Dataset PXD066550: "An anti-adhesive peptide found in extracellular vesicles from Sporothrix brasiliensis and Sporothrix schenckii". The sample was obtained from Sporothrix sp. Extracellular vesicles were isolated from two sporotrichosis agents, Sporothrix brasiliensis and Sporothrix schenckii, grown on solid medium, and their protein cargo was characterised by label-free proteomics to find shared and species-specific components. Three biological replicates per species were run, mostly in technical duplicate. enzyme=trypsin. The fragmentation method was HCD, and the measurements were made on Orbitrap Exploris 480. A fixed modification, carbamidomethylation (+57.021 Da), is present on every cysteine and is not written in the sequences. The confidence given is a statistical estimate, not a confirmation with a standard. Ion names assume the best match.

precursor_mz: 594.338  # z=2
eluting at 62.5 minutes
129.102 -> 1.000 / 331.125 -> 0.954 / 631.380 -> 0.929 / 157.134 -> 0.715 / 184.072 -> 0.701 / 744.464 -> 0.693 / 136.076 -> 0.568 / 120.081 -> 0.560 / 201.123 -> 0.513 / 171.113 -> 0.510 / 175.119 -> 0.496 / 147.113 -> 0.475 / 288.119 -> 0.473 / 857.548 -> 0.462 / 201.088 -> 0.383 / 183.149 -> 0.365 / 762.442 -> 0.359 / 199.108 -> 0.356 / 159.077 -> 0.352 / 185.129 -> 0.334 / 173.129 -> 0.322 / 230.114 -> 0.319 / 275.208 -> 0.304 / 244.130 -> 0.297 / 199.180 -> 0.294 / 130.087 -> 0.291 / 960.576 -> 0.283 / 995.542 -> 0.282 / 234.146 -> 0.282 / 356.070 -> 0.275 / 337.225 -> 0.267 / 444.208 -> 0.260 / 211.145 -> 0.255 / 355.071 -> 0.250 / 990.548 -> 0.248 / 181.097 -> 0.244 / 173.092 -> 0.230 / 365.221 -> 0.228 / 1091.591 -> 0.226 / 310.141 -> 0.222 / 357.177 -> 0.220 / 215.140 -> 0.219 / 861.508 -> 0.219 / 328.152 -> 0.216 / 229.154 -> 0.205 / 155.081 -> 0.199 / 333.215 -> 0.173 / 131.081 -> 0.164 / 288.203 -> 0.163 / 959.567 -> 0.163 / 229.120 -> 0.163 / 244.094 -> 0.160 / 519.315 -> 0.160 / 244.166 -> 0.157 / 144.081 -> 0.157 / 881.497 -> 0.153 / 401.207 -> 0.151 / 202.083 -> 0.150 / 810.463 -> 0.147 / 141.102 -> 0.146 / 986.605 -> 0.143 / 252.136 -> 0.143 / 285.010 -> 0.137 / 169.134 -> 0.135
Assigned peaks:
129.10	y1-H2O
331.13	b3
631.38	y6
184.07	b2-H2O
744.46	y7
147.11	y1
857.55	y8
275.21	y2
130.09	y1-NH3
444.21	b4
357.18	int(IGDA)
244.09	int(GDA)
202.08	b2
Suggested sequence: (+43.01)-SAELIGDAIKK
Est. probability: 85%
Lower-ranked matches: none found
Mods: carbamylation on the N-terminus
Calculated mass: 1186.6558 Da
Observed mass: 1186.661 Da